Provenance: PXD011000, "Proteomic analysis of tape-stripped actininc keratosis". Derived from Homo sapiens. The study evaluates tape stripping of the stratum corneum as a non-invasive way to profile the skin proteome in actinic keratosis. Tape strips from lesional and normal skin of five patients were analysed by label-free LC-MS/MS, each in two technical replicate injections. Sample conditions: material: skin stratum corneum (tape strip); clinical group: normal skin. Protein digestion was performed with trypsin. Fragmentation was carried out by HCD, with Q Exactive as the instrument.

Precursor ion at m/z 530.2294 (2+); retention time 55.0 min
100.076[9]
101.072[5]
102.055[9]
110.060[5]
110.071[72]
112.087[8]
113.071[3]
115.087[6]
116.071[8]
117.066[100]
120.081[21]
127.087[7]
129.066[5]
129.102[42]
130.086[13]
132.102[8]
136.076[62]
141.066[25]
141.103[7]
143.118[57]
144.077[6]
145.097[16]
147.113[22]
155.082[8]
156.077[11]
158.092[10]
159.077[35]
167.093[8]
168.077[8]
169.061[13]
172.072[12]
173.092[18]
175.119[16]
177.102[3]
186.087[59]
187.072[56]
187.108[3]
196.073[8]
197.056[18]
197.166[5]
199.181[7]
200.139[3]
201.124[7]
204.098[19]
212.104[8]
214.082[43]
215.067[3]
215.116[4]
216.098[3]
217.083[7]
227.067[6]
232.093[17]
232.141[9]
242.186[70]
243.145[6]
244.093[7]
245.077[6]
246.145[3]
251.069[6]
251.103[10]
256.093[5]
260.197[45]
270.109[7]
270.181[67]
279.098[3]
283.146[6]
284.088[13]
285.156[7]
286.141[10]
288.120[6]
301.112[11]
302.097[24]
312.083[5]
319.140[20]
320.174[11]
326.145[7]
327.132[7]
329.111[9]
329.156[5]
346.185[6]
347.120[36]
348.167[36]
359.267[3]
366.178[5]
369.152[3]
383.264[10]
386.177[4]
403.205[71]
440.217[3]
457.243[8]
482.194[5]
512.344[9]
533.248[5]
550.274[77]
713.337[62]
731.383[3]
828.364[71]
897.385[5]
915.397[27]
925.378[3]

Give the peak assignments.
y1 +R at 175.119 | y2 +G at 232.141 | y3 +N at 346.185 | y4 +G at 403.205 | y5 +F at 550.274 | y6 +Y at 713.337 | y7 +D at 828.364 | y8 +S at 915.397 | b2 +[Carbamidomethyl]-SS at 232.093 | b3 +D at 347.120 | y1-NH3 at 158.092 | y2-NH3 at 215.116 | y3-NH3 at 329.156 | y4-NH3 at 386.177 | y5-NH3 at 533.248 | y8-H2O at 897.385 | b2-H2O at 214.082 | b3-H2O at 329.111 | a1 at 117.066 | a2 at 204.098 | int(FGN) at 319.140 | immonium R-NH3 at 112.087 | immonium F at 120.081 | immonium Y at 136.076

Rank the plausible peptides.
[Carbamidomethyl]-SSDYFGNGR, probability 90%